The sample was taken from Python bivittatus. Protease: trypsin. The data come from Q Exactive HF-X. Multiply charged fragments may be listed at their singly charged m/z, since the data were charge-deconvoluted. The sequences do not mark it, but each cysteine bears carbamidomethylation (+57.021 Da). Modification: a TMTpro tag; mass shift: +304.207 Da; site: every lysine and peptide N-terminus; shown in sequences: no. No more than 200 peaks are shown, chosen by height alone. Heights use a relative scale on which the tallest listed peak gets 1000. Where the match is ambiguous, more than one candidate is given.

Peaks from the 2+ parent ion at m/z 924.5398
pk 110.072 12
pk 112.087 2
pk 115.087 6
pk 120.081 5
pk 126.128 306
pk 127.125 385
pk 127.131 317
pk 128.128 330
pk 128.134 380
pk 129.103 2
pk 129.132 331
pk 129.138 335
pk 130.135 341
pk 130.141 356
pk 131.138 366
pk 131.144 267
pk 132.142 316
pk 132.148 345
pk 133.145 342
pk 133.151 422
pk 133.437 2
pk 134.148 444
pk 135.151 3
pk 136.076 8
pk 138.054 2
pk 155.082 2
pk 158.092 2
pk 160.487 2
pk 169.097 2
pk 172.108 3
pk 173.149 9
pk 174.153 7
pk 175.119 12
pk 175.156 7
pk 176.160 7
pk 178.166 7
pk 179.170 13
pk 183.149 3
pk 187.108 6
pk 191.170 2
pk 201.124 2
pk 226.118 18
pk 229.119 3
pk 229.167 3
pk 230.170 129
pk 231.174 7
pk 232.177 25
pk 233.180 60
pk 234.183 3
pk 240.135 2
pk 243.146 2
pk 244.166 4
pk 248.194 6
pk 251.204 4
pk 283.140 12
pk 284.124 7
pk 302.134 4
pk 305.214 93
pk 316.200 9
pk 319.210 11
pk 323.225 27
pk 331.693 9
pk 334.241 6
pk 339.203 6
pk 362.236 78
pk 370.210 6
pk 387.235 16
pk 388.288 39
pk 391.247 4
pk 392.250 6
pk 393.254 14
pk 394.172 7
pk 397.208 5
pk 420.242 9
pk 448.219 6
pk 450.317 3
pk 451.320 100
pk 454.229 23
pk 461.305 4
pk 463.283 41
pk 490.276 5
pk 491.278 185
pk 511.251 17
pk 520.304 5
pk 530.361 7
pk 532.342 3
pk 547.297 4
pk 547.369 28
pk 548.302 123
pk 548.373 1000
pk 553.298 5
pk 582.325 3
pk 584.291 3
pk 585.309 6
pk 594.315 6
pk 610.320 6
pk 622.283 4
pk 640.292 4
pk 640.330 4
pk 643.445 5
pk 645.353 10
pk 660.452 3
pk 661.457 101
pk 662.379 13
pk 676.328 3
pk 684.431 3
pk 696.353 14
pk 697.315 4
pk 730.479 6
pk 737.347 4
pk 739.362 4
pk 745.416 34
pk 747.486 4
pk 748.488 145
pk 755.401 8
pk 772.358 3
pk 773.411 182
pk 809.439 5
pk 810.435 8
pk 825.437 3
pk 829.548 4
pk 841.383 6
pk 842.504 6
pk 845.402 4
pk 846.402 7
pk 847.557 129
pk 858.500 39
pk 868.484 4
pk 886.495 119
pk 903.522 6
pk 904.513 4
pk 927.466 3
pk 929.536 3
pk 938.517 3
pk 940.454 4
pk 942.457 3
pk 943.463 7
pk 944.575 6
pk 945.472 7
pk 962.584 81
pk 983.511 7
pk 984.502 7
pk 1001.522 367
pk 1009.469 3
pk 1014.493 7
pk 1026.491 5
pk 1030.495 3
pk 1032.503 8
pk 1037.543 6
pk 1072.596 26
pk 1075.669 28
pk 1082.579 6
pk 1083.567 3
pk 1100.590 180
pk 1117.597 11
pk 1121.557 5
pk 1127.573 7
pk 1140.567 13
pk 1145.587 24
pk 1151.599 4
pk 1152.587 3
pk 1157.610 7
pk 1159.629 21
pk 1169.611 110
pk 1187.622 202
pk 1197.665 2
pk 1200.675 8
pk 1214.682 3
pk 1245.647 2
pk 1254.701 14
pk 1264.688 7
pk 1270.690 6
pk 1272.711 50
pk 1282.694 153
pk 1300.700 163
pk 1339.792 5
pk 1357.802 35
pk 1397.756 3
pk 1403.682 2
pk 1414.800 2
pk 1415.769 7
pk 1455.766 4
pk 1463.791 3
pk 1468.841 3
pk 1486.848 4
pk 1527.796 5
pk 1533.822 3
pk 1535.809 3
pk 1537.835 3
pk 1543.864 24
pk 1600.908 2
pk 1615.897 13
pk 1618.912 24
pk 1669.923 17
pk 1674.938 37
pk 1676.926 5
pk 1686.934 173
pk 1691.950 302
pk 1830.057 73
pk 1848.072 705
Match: GEGPQLDVSLPK
Posterior probability: 99%
Not ruled out: none
Modifications: only the fixed ones; Formula: C70[13C]14H140N16[15N]4O25; Monoisotopic mass: 1847.0650 Da; Bond coverage: 11 of 11; From protein: LOW QUALITY PROTEIN: neuroblast differentiation-associated protein AHNAK-like (LOC103063636, A0A9F5N5L0); Location: 3129-3140; Residues the ladder does not order: none
Marked peaks: y1 451.32 | y2 548.37 | y3 661.46 | y4 748.49 | y5 847.56 | y6 962.58 | y7 1075.67 | y10 1357.80 | y11 1486.85 | b1 362.24 | b2 491.28 | b3 548.30 | b4 645.35 | b5 773.41 | b6 886.50 | b7 1001.52 | b8 1100.59 | b9 1187.62 | b10 1300.70 | b11 1397.76 | y2-H2O 530.36 | y3-H2O 643.45 | y4-H2O 730.48 | y5-H2O 829.55 | y6-H2O 944.58 | y10-H2O 1339.79 | y11-H2O 1468.84 | b5-H2O 755.40 | b6-H2O 868.48 | b7-H2O 983.51 | b7-NH3 984.50 | b8-H2O 1082.58 | b8-NH3 1083.57 | b9-H2O 1169.61 | b10-H2O 1282.69 | a1 334.24 | a2 463.28 | a3 520.30 | a5 745.42 | a6 858.50 | a8 1072.60 | a9 1159.63 | a10 1272.71 | precursor 1848.07 | int(GP) 155.08 | int(VS-H2O) 169.10 | int(VS) 187.11 | int(SL) 201.12 | int(PQ) 226.12 | int(LD) 229.12 | int(GPQ) 283.14 | int(EGP) 284.12 | int(DVS) 302.13 | int(PQL) 339.20 | int(PQLD) 454.23 | int(PQLDV) 553.30 | int(PQLDVS) 640.33 | tag ion 305.21 | reporter 126.13 | reporter 127.13 | reporter 127.13 | reporter 128.13 | reporter 128.13 | reporter 129.13 | reporter 129.14 | reporter 130.14 | reporter 130.14 | reporter 131.14 | reporter 131.14 | reporter 132.14 | reporter 132.15 | reporter 133.15 | reporter 133.15 | reporter 134.15 | reporter 135.15